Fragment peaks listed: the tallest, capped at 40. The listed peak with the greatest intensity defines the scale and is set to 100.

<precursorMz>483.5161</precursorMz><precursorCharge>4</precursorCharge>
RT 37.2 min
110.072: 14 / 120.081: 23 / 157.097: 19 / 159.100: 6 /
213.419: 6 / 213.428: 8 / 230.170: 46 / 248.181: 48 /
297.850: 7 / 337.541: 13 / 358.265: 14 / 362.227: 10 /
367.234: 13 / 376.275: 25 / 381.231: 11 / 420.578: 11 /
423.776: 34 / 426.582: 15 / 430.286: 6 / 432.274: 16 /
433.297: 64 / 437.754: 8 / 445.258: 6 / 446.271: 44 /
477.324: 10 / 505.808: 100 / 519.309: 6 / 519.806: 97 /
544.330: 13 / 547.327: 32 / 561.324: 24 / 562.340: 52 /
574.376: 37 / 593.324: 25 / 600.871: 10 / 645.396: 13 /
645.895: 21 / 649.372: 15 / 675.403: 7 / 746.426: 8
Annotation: y1 +K[TMT6plex] at 376.275 | y2 +G at 433.297 | y3 +E at 562.340 | y4 +S at 649.372 | y5 +P at 746.426 | b2 +[TMT6plex]-LS at 430.286 | b4++ +HR at 362.227 | b6++ +PA at 446.271 | b6+++ at 297.850 | b7++ +F at 519.806 | b8++ +M[Oxidation] at 593.324 | y1-H2O at 358.265 | y3-H2O at 544.330 | b6-NH3++ at 437.754 | imm. H at 110.072 | imm. F at 120.081 | tag ion at 230.170
Top candidate: [TMT6plex]-LSHRPAFM[Oxidation]PSEGK[TMT6plex]
Match confidence: 99%
Formula: C80[13C]8H141N21[15N]2O23S | Monoisotopic mass: 1930.0500 Da | Precursor mass error: -7.6 ppm | Cleavages seen: 9 of 12 | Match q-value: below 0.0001 | Protein's organism: Equus caballus

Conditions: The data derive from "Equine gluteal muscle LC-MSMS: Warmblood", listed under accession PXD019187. Biological source: Equus caballus. The sample: strain: Warmblood; material: gluteus medius muscle; mixed groups: myofibrillar myopathy and control horses in one TMT10 set; extract: RIPA buffer protein extract, tryptic peptides. The proteins had been digested by trypsin. Acquisition was done on Q Exactive HF.